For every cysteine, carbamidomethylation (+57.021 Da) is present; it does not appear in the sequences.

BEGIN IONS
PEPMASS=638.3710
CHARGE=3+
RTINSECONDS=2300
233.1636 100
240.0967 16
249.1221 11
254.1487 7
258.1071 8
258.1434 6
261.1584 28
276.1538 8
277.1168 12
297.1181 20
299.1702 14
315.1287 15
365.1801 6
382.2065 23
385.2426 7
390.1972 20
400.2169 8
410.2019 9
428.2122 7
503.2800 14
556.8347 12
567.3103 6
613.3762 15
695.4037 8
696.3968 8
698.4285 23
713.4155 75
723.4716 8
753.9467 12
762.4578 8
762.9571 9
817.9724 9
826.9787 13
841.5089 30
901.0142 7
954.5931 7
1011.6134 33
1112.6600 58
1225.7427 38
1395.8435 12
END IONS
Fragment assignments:
276.1538	y2
503.2800	y4
713.4155	y6
841.5089	y7
954.5931	y8
1011.6134	y9
1112.6600	y10
556.8347	y10++
1225.7427	y11
613.3762	y11++
1395.8435	y13
698.4285	y13++
826.9787	y15++
261.1584	b2
390.1972	b3
762.4578	b14++
258.1434	y2-H2O
695.4037	y6-H2O
817.9724	y15-H2O++
753.9467	b14-NH3++
233.1636	a2
240.0967	internal EQ-H2O
249.1221	internal FE-CO
258.1071	internal EQ
277.1168	internal FE
297.1181	internal EQG-H2O
299.1702	internal QGI
315.1287	internal EQG
385.2426	internal GIIT
428.2122	internal EQGI
567.3103	internal PILNE
762.9571	b14++ M+1
Sequence: LFEQGIITGIKPILNEK
Match confidence: almost certain
Precursor error: -6.4 ppm
Backbone bonds with an ion: 12 of 16
Species: Flavobacterium johnsoniae
Neutral mass: 1912.091 Da

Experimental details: The sample analysed here came from Flavobacterium johnsoniae UW101. Recorded for this sample: strain: UW101; material: soluble fraction; extract: SDS-PAGE gel bands, trypsin digest. Digested with trypsin. Analysis was carried out on Orbitrap Fusion Lumos.